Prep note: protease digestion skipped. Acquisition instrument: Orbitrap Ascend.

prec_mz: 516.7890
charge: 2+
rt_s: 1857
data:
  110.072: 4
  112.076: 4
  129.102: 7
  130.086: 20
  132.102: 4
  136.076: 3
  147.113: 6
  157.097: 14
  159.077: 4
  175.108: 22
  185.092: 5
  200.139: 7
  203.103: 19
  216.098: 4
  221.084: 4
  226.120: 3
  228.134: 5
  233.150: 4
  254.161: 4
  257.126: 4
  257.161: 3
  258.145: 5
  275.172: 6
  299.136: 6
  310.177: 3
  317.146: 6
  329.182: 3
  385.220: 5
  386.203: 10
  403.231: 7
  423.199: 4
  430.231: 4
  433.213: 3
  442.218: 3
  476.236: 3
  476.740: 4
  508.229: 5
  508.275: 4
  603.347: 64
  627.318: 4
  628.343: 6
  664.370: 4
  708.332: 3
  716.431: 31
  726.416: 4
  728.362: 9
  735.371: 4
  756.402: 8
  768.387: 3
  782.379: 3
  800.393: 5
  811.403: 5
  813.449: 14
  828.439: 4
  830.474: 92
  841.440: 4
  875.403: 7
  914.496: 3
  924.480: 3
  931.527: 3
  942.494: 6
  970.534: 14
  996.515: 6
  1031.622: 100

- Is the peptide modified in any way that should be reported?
  No, none to report.

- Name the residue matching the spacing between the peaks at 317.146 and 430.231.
  For a gap of 113.085, the match is leucine or isoleucine (L/I), with residue mass 113.084.

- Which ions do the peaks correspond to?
  - 147.113: y1
- 275.172: y2
- 403.231: y3
- 603.347: y5
- 716.431: y6
- 830.474: y7
- 931.527: y8
- 203.103: b2
- 317.146: b3
- 430.231: b4
- 129.102: y1-H2O
- 130.086: y1-NH3
- 257.161: y2-H2O
- 258.145: y2-NH3
- 385.220: y3-H2O
- 386.203: y3-NH3
- 813.449: y7-NH3
- 914.496: y8-NH3
- 185.092: b2-H2O
- 299.136: b3-H2O
- 175.108: a2
- 508.275: prec-NH3(2+)
- 200.139: int. NL-CO
- 216.098: int. TN
- 228.134: int. NL
- 257.126: int. QQ
- 329.182: int. TNL

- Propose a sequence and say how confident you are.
  TTNLSIQQK
Confidence: 0.99
Runners-up: nothing close